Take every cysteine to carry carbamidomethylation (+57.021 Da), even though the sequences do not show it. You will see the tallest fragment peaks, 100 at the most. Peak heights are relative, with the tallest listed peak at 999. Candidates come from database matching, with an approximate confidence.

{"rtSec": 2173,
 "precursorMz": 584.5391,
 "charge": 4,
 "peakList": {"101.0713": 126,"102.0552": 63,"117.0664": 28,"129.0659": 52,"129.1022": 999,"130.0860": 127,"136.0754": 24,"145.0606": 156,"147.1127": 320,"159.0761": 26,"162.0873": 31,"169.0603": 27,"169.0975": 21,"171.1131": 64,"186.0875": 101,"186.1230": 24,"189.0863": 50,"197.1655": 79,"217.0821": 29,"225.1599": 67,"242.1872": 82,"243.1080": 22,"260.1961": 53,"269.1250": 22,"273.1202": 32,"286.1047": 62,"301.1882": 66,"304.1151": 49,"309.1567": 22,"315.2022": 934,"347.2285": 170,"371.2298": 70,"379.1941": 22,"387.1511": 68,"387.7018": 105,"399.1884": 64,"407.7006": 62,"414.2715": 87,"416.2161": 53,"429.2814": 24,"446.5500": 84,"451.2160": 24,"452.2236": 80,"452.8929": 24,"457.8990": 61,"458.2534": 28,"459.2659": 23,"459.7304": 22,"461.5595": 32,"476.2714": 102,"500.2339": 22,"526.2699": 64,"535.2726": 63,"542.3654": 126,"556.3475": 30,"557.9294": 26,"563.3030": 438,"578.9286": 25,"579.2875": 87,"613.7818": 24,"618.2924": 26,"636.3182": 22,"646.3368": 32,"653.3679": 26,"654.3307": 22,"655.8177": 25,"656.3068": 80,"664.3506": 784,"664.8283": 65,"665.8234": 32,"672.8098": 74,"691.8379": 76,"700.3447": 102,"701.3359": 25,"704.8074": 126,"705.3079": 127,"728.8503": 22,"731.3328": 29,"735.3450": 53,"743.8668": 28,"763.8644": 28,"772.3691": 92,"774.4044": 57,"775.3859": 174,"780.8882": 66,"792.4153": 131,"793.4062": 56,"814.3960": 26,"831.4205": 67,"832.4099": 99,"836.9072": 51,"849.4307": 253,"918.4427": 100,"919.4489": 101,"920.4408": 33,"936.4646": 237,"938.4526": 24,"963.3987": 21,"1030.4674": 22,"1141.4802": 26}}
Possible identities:
#1 KIEGKDEKNDNGASGQTSESIK (prob. 99%)
PTMs: none
Molecular formula: C94H159N29O40
Monoisotopic mass: 2334.1299 Da
Mass error: -1.1 ppm
Intensity explained: 67%
Observed mass: 2334.127 Da
Order not fixed by the main ion series: K1-I2, G4-K5, D6-D10
Fragment assignments: 101.0713 is immonium Q; 102.0552 is immonium E; 117.0664 is internal-SG-28; 129.0659 is internal-GA; 129.1022 is y1-18; 130.0860 is y1-17; 145.0606 is internal-SG; 147.1127 is y1; 159.0761 is internal-AS; 186.0875 is internal-GQ; 186.1230 is b5^3+; 189.0863 is internal-TS; 217.0821 is internal-SE; 225.1599 is b2-17; 242.1872 is b2; 243.1080 is internal-NGA; 260.1961 is y2; 273.1202 is internal-SGQ; 286.1047 is internal-SES-18; 304.1151 is internal-SES; 347.2285 is y3; 371.2298 is b3; 387.7018 is y7-18^2+; 416.2161 is y8-18^2+; 458.2534 is y4-18; 459.7304 is y9-18^2+; 476.2714 is y4; 556.3475 is b5; 557.9294 is b16^3+; 563.3030 is y5; 579.2875 is b10^2+; 636.3182 is b11^2+; 646.3368 is y6-18; 653.3679 is b6-18; 655.8177 is b12-18^2+; 656.3068 is b12-17^2+; 664.3506 is y6; 664.8283 is b12^2+; 691.8379 is b13-17^2+; 700.3447 is b13^2+; 735.3450 is b14-17^2+; 743.8668 is b14^2+; 763.8644 is b15-17^2+; 772.3691 is b15^2+; 774.4044 is y7-18; 775.3859 is y7-17; 792.4153 is y7; 831.4205 is y8-18; 832.4099 is y8-17; 849.4307 is y8; 918.4427 is y9-18; 919.4489 is y9-17; 936.4646 is y9

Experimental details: The analysed material came from Homo sapiens. Sample conditions: material: cell line; strain: PEO4. Digestion: trypsin. MS/MS fragmentation: HCD.